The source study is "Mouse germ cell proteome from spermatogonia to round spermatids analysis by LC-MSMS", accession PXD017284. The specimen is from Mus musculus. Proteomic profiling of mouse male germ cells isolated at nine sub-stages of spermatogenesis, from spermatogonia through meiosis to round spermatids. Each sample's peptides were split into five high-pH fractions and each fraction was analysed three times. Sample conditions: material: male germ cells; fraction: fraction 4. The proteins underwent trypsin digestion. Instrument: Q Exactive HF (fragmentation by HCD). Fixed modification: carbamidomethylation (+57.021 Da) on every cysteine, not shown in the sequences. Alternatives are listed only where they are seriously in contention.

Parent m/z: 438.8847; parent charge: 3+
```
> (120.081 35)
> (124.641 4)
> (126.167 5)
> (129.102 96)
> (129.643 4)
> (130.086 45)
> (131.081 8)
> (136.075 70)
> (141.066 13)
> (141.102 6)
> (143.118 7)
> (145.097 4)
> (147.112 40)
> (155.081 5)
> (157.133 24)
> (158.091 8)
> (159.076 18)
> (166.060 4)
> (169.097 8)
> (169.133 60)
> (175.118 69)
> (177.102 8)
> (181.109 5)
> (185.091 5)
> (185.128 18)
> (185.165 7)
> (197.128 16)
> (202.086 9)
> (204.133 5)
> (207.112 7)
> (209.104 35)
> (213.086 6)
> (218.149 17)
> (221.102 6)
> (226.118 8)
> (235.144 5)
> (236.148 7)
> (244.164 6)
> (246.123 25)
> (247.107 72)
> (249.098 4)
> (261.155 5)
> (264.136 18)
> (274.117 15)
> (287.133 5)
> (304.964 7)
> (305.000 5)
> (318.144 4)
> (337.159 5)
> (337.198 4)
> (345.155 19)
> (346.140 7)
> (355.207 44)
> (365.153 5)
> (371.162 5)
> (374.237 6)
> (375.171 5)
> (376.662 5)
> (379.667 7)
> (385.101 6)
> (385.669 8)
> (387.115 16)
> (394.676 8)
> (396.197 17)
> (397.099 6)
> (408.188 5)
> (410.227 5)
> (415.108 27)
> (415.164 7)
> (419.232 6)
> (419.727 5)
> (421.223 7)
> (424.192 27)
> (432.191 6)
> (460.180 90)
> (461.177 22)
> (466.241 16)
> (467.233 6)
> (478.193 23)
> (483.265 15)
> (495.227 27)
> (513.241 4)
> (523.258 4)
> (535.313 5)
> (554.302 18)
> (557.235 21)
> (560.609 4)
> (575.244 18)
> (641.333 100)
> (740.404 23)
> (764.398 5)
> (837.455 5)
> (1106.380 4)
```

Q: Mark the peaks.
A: {"129.102": "y1-H2O", "130.086": "y1-NH3", "136.075": "immonium Y", "147.112": "y1", "218.149": "y2", "264.136": "a2", "274.117": "b2-H2O", "287.133": "internal SAQ", "337.159": "internal AQH", "337.198": "y3-H2O", "345.155": "b3-H2O", "346.140": "b3-NH3", "355.207": "y3", "396.197": "y11^3+", "410.227": "y8-H2O^2+", "419.232": "y8^2+", "424.192": "internal SAQH", "460.180": "b4-H2O", "466.241": "y4-NH3", "478.193": "b4", "483.265": "y4", "554.302": "y5", "557.235": "b5-H2O", "575.244": "b5", "641.333": "y6", "740.404": "y7", "837.455": "y8"}

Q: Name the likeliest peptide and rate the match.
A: QYADPVSAQHAK (99%)